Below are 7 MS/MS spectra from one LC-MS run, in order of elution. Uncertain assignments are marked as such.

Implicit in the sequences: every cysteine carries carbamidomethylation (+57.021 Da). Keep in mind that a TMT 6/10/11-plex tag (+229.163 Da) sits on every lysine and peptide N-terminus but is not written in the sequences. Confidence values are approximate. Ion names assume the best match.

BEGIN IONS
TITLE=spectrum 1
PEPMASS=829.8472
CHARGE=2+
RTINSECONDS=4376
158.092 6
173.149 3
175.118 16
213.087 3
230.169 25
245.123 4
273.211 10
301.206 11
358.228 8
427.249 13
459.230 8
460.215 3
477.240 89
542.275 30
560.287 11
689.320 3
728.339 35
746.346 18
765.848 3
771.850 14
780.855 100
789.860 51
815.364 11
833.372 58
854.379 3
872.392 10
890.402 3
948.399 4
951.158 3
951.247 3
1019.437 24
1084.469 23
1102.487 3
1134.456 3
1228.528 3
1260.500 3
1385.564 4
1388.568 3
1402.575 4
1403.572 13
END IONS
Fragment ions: y1 at 175.118, y5 at 477.240, y7 at 689.320, y8 at 746.346, y9 at 833.372, y10 at 948.399, y11 at 1019.437, y12 at 1134.456, b1 at 301.206, b2 at 358.228, y1-NH3 at 158.092, y2-NH3 at 245.123, y5-H2O at 459.230, y5-NH3 at 460.215, y14-H3PO4 at 1260.500, b3-H3PO4 at 427.249, b4-H3PO4 at 542.275, b6-H3PO4 at 728.339, b7-H3PO4 at 815.364, b8-H3PO4 at 872.392, b10-H3PO4 at 1084.469, b12-H3PO4 at 1228.528, a1 at 273.211, precursor-H3PO4++ at 780.855, PD internal at 213.087, intact tag at 230.169
Suggested sequence: AGS[Phospho]DADSGPDGSASR
ID confidence: 0.99

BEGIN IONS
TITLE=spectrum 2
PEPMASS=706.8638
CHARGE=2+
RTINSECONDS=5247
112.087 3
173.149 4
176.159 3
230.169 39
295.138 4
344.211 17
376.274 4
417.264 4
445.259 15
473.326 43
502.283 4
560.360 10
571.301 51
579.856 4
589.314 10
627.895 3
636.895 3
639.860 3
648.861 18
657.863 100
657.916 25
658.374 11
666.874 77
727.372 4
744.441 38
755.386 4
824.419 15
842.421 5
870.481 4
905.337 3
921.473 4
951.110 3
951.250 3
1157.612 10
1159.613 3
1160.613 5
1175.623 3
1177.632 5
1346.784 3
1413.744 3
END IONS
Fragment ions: y1 at 376.274, y2 at 473.326, y3 at 560.360, y5 at 744.441, b1 at 344.211, b2 at 445.259, b3 at 502.283, y7-H3PO4 at 870.481, b4-H3PO4 at 571.301, b6-H3PO4 at 755.386, b7-H3PO4 at 842.421, a2 at 417.264, intact tag at 230.169
Suggested sequence: NTGS[Phospho]PSSPK
ID confidence: 0.80
Other possibilities: NTGSPS[Phospho]SPK (confidence 0.15)
Same sequence; the site is what is uncertain.

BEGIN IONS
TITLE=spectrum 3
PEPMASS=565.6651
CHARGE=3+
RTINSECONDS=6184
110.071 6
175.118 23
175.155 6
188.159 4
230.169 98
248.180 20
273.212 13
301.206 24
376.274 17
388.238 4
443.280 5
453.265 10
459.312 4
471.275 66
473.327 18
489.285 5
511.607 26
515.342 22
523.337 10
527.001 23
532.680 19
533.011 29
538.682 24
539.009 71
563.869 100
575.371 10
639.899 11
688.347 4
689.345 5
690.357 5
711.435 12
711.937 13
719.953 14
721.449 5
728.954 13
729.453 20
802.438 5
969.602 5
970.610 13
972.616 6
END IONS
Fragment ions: y1 at 376.274, y4 at 575.371, y6++ at 515.342, y7++ at 563.869, b1 at 301.206, b2 at 388.238, b3-H3PO4 at 471.275, a1 at 273.212, intact tag at 230.169
Suggested sequence: AST[Phospho]PPKGAAK
ID confidence: 0.98

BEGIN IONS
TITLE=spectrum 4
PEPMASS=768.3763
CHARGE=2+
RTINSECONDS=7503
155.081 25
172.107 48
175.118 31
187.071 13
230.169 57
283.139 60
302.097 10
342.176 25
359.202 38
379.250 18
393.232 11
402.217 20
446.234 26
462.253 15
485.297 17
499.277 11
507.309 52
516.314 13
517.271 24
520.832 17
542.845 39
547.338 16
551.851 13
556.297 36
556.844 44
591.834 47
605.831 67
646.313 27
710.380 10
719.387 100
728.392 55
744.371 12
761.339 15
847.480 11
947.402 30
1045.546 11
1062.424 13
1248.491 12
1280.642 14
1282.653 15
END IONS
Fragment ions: y4 at 547.338, y8 at 847.480, b1 at 393.232, y10-H3PO4 at 1045.546, b2-H3PO4 at 462.253, precursor-H3PO4++ at 719.387, intact tag at 230.169
Suggested sequence: YS[Phospho]ESGGVGGGK
ID confidence: 0.90

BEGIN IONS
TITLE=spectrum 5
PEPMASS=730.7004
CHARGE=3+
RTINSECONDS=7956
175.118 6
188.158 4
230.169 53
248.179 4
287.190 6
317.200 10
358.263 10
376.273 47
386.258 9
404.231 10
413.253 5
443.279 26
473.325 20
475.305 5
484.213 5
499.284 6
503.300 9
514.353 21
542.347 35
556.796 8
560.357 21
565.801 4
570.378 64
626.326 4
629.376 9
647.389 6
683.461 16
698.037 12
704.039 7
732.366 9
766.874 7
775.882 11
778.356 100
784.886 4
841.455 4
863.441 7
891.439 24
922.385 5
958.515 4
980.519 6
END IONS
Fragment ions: y1 at 376.273, y3 at 560.357, b1 at 287.190, b2 at 386.258, b3 at 443.279, b4 at 542.347, b8 at 980.519, b10++ at 626.326, b12++ at 732.366, y4-H3PO4 at 629.376, y6-H3PO4 at 841.455, y7-H3PO4++ at 499.284, y8-H3PO4++ at 556.796, y12-H3PO4++ at 775.882, b13-H3PO4++ at 766.874, a2 at 358.263, a4 at 514.353, precursor-H3PO4+++ at 698.037, DDRP internal at 484.213, intact tag at 230.169
Suggested sequence: GVGVPPEDDRPDS[Phospho]PSK
ID confidence: 0.95
Another precursor seems to contribute: SSVCDIPPK, 2+, precursor 730.91. Ions: b2 at 404.231, y2 at 473.325, b3 at 503.300, y3 at 570.378, y4 at 683.461, b5 at 778.356, b6 at 891.439, y6 at 958.515

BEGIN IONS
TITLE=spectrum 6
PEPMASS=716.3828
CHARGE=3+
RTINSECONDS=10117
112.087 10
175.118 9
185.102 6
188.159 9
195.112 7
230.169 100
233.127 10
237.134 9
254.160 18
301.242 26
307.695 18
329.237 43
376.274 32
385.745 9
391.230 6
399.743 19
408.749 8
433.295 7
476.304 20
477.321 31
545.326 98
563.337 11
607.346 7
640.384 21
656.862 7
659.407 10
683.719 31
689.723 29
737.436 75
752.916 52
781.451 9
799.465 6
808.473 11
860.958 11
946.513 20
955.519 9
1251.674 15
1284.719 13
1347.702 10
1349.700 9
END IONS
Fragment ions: y1 at 376.274, y2 at 477.321, y3 at 640.384, y4 at 737.436, y5 at 808.473, y10 at 1251.674, y12++ at 752.916, b1 at 329.237, b2 at 476.304, y14-H3PO4++ at 860.958, b3-H3PO4 at 545.326, b5-H3PO4++ at 399.743, b11-H3PO4++ at 656.862, a1 at 301.242, precursor-H3PO4+++ at 683.719, PR internal at 254.160, imm. R-NH3 at 112.087, intact tag at 230.169
Suggested sequence: VFS[Phospho]PRPSTSAAPYTK
ID confidence: 0.95

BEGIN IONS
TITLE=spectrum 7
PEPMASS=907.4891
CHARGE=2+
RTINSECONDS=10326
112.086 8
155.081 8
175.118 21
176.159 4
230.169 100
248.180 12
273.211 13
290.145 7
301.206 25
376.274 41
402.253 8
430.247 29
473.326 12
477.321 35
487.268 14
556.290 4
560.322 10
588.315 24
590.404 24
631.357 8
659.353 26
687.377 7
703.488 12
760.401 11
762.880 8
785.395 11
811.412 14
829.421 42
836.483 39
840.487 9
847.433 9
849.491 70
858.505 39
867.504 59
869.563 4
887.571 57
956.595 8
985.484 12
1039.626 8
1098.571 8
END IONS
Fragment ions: y1 at 376.274, y2 at 477.321, y3 at 590.404, y4 at 703.488, y6 at 887.571, b1 at 301.206, b2 at 430.247, b3 at 487.268, b4 at 588.315, b5 at 659.353, b6 at 760.401, y6-H2O at 869.563, y7-H3PO4 at 956.595, b7-H3PO4 at 829.421, a1 at 273.211, a2 at 402.253, a4 at 560.322, a5 at 631.357, intact tag at 230.169
Suggested sequence: AEGTATS[Phospho]PSLLTK
ID confidence: 0.95

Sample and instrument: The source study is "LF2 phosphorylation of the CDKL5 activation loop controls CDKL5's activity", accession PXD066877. Biological source: Chlamydomonas reinhardtii. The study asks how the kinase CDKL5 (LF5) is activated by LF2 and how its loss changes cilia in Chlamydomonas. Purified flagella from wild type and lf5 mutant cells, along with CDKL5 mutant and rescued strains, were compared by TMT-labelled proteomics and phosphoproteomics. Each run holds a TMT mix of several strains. Flagella proteins separated by SDS-PAGE, in-gel trypsin digestion, TMT 6-plex labelling, high-pH reversed-phase fractionation (8 fractions) or Fe-NTA phosphopeptide enrichment; nanoLC C18 on Q Exactive Plus or Orbitrap Fusion. Protein digestion was performed with trypsin. The fragments were produced by HCD.